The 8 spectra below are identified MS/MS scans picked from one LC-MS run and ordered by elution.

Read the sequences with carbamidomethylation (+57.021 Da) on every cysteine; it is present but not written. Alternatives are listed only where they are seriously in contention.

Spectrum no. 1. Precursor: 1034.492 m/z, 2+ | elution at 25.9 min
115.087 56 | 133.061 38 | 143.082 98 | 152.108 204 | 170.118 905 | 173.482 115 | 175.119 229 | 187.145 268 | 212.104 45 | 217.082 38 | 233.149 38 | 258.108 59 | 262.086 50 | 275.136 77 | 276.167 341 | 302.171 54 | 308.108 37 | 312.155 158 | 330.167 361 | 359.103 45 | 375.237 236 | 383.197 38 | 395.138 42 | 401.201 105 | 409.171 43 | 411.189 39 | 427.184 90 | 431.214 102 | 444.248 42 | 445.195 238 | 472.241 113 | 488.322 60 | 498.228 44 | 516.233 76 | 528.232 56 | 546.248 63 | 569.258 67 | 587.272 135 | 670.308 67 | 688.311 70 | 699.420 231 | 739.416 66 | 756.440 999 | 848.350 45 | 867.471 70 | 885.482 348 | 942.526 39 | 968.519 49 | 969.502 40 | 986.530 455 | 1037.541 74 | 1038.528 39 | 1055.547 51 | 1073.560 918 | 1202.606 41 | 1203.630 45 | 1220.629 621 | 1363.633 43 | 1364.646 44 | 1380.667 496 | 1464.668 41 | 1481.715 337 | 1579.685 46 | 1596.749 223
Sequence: AADK[hydroxyisobutyryl]DTCFSTEGPNLVTR
Est. probability: 0.90
Explained peaks: y7 = 756.440 | y10 = 1073.560 | y11 = 1220.629 | y12 = 1380.667 | y9 = 986.530 | DK[hydroxyisobutyryl] internal = 330.167 | y8 = 885.482 | y2 = 276.167 | y13 = 1481.715 | DK[hydroxyisobutyryl]D internal = 445.195 | y3 = 375.237 | y6 = 699.420 | y1 = 175.119 | y14 = 1596.749 | b5 = 587.272 | b4 = 472.241 | K[hydroxyisobutyryl]DT internal = 431.214 | b2 = 143.082 | ADK[hydroxyisobutyryl]D internal = 516.233 | b6 = 688.311 | y8-H2O = 867.471 | b6-H2O = 670.308 | b5-H2O = 569.258 | y7-NH3 = 739.416 | y4 = 488.322 | b3 = 258.108 | a2 = 115.087 | DK[hydroxyisobutyryl]-CO internal = 302.171 | y10-H2O = 1055.547 | TC internal = 262.086 | y9-H2O = 968.519 | PN internal = 212.104 | b7 = 848.350 | y12-NH3 isotope = 1364.646 | y12-NH3 = 1363.633 | a4 = 444.248 | CFS internal = 395.138 | y13-NH3 = 1464.668 | y11-H2O = 1202.606 | y9-NH3 = 969.502 | DT internal = 217.082 | CF internal = 308.108

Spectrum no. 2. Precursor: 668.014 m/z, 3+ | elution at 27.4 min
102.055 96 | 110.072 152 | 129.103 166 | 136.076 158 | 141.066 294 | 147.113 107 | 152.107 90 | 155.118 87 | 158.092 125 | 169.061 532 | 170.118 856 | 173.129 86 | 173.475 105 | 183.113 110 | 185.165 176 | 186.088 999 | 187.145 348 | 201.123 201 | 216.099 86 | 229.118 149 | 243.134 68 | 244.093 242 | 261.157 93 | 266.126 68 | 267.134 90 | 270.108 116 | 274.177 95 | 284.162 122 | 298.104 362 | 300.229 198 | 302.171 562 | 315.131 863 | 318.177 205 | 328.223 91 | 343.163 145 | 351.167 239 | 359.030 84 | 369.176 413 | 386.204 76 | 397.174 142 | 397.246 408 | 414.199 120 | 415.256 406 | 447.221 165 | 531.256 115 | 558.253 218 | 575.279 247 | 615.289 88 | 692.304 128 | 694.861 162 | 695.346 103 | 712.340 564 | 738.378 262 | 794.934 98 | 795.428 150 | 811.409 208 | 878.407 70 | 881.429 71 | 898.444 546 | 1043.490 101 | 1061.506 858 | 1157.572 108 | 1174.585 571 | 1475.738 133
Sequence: ANEVISK[hydroxyisobutyryl]LYSVHQEGNK
Est. probability: 0.90
Explained peaks: b2 = 186.088 | b3 = 315.131 | y9 = 1061.506 | y10 = 1174.585 | y6 = 712.340 | SK[hydroxyisobutyryl] internal = 302.171 | y8 = 898.444 | b2-NH3 = 169.061 | ISK[hydroxyisobutyryl]-H2O internal = 397.246 | ISK[hydroxyisobutyryl] internal = 415.256 | b3-NH3 = 298.104 | y12^2+ = 738.378 | y5 = 575.279 | NE internal = 244.093 | y5-NH3 = 558.253 | y7 = 811.409 | y3 = 318.177 | IS internal = 201.123 | K[hydroxyisobutyryl]L-CO internal = 300.229 | y1-H2O = 129.103 | y4 = 447.221 | y11^2+ = 694.861 | Y immonium = 136.076 | H immonium = 110.072 | y13^2+ isotope = 795.428 | EV internal = 229.118 | NEV internal = 343.163 | b4-NH3 = 397.174 | y12 = 1475.738 | a2 = 158.092 | SK[hydroxyisobutyryl]-H2O internal = 284.162 | b4 = 414.199 | y9^2+ = 531.256 | IS-H2O internal = 183.113 | y10-NH3 = 1157.572 | y1 = 147.113 | y9-H2O = 1043.490 | y13^2+ = 794.934 | E immonium = 102.055 | SK[hydroxyisobutyryl]-CO internal = 274.177 | y2 = 261.157 | K[hydroxyisobutyryl]L internal = 328.223 | NE-CO internal = 216.099 | IS-CO internal = 173.129 | a4 = 386.204 | HQ internal = 266.126

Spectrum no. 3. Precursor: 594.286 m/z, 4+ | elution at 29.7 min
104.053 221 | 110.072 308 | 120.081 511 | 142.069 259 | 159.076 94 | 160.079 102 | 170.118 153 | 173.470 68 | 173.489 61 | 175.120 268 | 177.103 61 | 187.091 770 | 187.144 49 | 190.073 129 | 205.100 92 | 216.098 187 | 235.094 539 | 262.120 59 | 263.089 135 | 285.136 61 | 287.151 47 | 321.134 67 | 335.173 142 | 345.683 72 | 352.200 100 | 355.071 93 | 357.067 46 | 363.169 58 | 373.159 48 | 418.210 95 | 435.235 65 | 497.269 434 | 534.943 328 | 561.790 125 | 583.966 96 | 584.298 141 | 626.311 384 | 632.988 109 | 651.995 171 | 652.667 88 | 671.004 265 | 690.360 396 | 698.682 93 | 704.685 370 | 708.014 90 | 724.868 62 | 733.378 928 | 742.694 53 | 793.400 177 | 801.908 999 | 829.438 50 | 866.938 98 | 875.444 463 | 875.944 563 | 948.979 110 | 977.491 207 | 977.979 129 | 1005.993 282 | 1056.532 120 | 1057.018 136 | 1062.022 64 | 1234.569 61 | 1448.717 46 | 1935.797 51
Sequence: MMTGGFFHK[hydroxyisobutyryl]EEFRPSAPYR
Est. probability: 0.90
Explained peaks: y12^2+ = 801.908 | y11^2+ = 733.378 | y13^2+ isotope = 875.944 | a2 = 235.094 | F immonium = 120.081 | y13^2+ = 875.444 | y8^2+ = 497.269 | y6 = 690.360 | y10^2+ = 626.311 | y17^3+ = 704.685 | y12^3+ = 534.943 | H immonium = 110.072 | y16^2+ = 1005.993 | y1 = 175.120 | y16^3+ = 671.004 | M immonium = 104.053 | y15^2+ = 977.491 | TGG internal = 216.098 | y12-NH3^2+ = 793.400 | y15^3+ = 651.995 | y13^3+ isotope = 584.298 | b2 = 263.089 | y9^2+ = 561.790 | y17^2+ = 1056.532 | y14^2+ = 948.979 | y14^3+ = 632.988 | HK[hydroxyisobutyryl] internal = 352.200 | y13-NH3^2+ = 866.938 | y13^3+ = 583.966 | y3-NH3 = 418.210 | TG internal = 159.076 | y6^2+ = 345.683 | y3 = 435.235 | y11-NH3^2+ = 724.868 | FH internal = 285.136 | GGF internal = 262.120 | TGGF internal = 363.169 | y7-NH3 = 829.438 | y11-NH3 = 1448.717

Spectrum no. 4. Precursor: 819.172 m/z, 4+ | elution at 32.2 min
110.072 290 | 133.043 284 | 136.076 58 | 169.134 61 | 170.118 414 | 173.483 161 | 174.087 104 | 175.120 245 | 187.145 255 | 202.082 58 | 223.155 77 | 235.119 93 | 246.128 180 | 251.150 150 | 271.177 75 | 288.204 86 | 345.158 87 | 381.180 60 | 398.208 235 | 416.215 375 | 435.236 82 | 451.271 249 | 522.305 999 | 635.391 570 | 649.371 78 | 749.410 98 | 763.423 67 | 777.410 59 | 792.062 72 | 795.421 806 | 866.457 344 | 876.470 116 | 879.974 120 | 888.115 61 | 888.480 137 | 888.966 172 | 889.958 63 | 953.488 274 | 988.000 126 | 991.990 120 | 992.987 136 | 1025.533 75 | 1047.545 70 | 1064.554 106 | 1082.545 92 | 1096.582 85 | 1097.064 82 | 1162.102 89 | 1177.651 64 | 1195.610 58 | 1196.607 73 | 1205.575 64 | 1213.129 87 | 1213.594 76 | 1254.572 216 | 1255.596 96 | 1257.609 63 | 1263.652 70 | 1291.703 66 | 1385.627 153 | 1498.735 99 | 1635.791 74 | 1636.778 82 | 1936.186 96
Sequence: NSK[hydroxyisobutyryl]PVHTTILNPHIHLMGDESACIAYIR
Est. probability: 0.90
Explained peaks: y4 = 522.305 | y6 = 795.421 | y5 = 635.391 | b3 = 416.215 | y7 = 866.457 | H immonium = 110.072 | C(cam) immonium = 133.043 | y8 = 953.488 | y3 = 451.271 | y1 = 175.120 | y6^2+ = 398.208 | y11 = 1254.572 | y12 = 1385.627 | HI internal = 251.150 | b15^2+ = 888.480 | y17^2+ = 991.990 | b15-NH3^2+ = 879.974 | b9 = 1064.554 | a2 = 174.087 | PH internal = 235.119 | y9 = 1082.545 | y20^2+ = 1162.102 | ACI internal = 345.158 | y2 = 288.204 | b19^2+ = 1096.582 | PVHT internal = 435.236 | PVHTTI internal = 649.371 | HI-CO internal = 223.155 | y2-NH3 = 271.177 | y14 = 1635.791 | b9-NH3 = 1047.545 | b13^2+ = 763.423 | b11 = 1291.703 | b10 = 1177.651 | y23^3+ = 888.115 | b2 = 202.082 | Y immonium = 136.076 | b21-H2O^2+ = 1195.610

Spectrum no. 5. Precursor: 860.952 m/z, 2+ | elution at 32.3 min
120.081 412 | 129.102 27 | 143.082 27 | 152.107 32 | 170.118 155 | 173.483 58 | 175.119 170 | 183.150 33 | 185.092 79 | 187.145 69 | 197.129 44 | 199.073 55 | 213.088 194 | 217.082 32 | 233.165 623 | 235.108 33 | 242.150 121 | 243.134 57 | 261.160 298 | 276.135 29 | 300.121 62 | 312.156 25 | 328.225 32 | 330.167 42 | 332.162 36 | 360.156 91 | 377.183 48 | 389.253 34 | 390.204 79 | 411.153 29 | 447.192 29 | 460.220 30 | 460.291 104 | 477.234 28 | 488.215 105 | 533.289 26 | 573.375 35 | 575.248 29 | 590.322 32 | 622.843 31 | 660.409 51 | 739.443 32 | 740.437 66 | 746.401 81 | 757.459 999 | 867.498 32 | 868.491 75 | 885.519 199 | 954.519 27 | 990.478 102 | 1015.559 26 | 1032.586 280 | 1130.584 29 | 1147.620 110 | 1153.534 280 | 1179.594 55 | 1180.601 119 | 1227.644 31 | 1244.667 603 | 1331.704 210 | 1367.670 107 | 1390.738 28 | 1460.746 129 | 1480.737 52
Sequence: FLESPDFQPSIAK[hydroxyisobutyryl]R
Est. probability: 0.90
Explained peaks: y6 = 757.459 | a2 = 233.165 | y10 = 1244.667 | F immonium = 120.081 | b2 = 261.160 | y8 = 1032.586 | y11 = 1331.704 | y7 = 885.519 | PD internal = 213.088 | y1 = 175.119 | y12 = 1460.746 | y9 = 1147.620 | PDFQ internal = 488.215 | y3 = 460.291 | PDF internal = 360.156 | SP internal = 185.092 | b3 = 390.204 | y7-NH3 = 868.491 | y6-NH3 = 740.437 | SPD internal = 300.121 | LE internal = 243.134 | ES-H2O internal = 199.073 | y5 = 660.409 | LES internal = 330.167 | y4 = 573.375 | y2 = 389.253 | ES internal = 217.082 | y7-H2O = 867.498 | y6-H2O = 739.443 | y10^2+ = 622.843 | y10-NH3 = 1227.644 | FQPS internal = 460.220 | y9-NH3 = 1130.584 | SPDF internal = 447.192 | FQ internal = 276.135 | b4 = 477.234 | y8-NH3 = 1015.559 | LES-H2O internal = 312.156

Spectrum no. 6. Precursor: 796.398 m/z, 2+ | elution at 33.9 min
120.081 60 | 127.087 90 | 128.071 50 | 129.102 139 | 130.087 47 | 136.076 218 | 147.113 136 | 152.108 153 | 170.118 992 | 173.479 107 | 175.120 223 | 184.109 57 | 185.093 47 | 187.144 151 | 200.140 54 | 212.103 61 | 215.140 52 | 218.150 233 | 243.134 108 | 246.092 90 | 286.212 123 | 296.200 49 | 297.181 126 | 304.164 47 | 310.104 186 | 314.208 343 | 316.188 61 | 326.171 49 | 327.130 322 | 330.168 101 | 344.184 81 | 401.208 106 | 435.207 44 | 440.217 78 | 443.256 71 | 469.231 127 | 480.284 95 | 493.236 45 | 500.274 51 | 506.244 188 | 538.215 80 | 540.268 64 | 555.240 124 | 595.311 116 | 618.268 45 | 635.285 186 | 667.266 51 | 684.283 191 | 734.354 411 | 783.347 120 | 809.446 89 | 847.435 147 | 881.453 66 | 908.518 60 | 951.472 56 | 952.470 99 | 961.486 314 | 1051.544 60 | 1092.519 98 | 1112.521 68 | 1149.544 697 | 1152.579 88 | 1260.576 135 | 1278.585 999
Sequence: VK[hydroxyisobutyryl]EGMNIVEAMER
Est. probability: 0.90
Explained peaks: y11 = 1278.585 | y10 = 1149.544 | y6 = 734.354 | b2 = 314.208 | y8 = 961.486 | y1 = 175.120 | y4 = 506.244 | y5 = 635.285 | y7 = 847.435 | y11-H2O = 1260.576 | b2-NH3 = 297.181 | a2 = 286.212 | K[hydroxyisobutyryl]EG internal = 401.208 | y9 = 1092.519 | MN internal = 246.092 | K[hydroxyisobutyryl]E internal = 344.184 | b3 = 443.256 | K[hydroxyisobutyryl]E-CO internal = 316.188 | b4 = 500.274 | K[hydroxyisobutyryl]E-H2O internal = 326.171 | b2-H2O = 296.200 | y2 = 304.164 | y3 = 435.207

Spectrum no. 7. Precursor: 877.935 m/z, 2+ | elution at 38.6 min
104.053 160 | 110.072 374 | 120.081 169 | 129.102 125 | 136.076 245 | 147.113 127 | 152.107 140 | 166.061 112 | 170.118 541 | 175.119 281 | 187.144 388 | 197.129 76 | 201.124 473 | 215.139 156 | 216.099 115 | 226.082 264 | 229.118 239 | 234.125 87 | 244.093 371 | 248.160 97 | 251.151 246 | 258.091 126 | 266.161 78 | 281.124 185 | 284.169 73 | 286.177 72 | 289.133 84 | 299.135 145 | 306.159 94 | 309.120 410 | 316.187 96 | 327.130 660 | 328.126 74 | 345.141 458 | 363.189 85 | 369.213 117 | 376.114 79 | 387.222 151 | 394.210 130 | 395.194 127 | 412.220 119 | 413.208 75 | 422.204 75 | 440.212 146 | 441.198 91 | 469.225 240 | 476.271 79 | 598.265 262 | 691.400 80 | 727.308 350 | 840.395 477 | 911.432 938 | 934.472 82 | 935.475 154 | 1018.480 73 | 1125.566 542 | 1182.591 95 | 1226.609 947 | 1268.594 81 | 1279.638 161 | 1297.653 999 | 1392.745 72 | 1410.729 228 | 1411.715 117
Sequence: ENTLATK[hydroxyisobutyryl]AIEEYMR
Est. probability: 0.90
Explained peaks: y10 = 1297.653 | y9 = 1226.609 | y7 = 911.432 | b3-H2O = 327.130 | y8 = 1125.566 | y6 = 840.395 | b3 = 345.141 | TL-CO internal = 187.144 | b2 = 244.093 | y5 = 727.308 | y1 = 175.119 | b2-H2O = 226.082 | y4 = 598.265 | Y immonium = 136.076 | y3 = 469.225 | y11 = 1410.729 | y10-H2O = 1279.638 | M immonium = 104.053 | TL internal = 215.139 | ATK[hydroxyisobutyryl] internal = 387.222 | b4-H2O = 440.212 | ATK[hydroxyisobutyryl]-H2O internal = 369.213 | a2 = 216.099 | TK[hydroxyisobutyryl] internal = 316.187 | y2 = 306.159 | b4-NH3 = 441.198 | y2-NH3 = 289.133 | TL-H2O internal = 197.129 | K[hydroxyisobutyryl]A internal = 286.177

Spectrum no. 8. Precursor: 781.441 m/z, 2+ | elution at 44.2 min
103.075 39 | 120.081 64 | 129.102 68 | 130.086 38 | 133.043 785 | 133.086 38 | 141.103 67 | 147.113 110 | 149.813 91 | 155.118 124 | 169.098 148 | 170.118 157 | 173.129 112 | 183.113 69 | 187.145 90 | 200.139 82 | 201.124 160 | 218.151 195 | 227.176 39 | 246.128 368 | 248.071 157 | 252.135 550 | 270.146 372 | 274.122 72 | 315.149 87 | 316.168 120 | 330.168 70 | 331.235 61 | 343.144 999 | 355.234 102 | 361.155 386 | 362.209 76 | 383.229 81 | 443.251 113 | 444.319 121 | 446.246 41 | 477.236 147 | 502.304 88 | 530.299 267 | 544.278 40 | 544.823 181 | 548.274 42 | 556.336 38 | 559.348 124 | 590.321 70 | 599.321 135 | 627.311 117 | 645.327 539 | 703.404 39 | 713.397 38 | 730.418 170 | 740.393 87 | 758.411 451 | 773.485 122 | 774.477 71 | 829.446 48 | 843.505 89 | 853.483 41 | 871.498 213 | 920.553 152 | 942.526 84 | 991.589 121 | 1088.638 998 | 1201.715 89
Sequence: LSCLPAFK[hydroxyisobutyryl]DLIAK
Est. probability: 0.90
Explained peaks: b3-H2O = 343.144 | y9 = 1088.638 | C(cam) immonium = 133.043 | PAFK[hydroxyisobutyryl]D internal = 645.327 | PAFK[hydroxyisobutyryl]DL internal = 758.411 | b3 = 361.155 | PAFK[hydroxyisobutyryl] internal = 530.299 | y2 = 218.151 | y9^2+ = 544.823 | b2 = 201.124 | y7 = 920.553 | FK[hydroxyisobutyryl]D internal = 477.236 | y5 = 559.348 | y6 = 773.485 | y8 = 991.589 | y4 = 444.319 | PAF internal = 316.168 | K[hydroxyisobutyryl]DL internal = 443.251 | a2 = 173.129 | y1 = 147.113 | y10 = 1201.715 | y2-H2O = 200.139 | FK[hydroxyisobutyryl]DL internal = 590.321 | b2-H2O = 183.113 | y1-H2O = 129.102 | F immonium = 120.081 | y3 = 331.235 | AFK[hydroxyisobutyryl]D internal = 548.274 | K[hydroxyisobutyryl]DLI internal = 556.336 | y1-NH3 = 130.086

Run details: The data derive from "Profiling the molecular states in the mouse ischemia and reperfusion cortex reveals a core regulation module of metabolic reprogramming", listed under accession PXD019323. The sample originates from Mus musculus. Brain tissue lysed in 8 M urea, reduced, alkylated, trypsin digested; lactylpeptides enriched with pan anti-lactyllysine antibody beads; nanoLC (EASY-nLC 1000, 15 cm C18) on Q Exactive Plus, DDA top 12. Proteolytic enzyme: trypsin. Setup: Q Exactive Plus, HCD.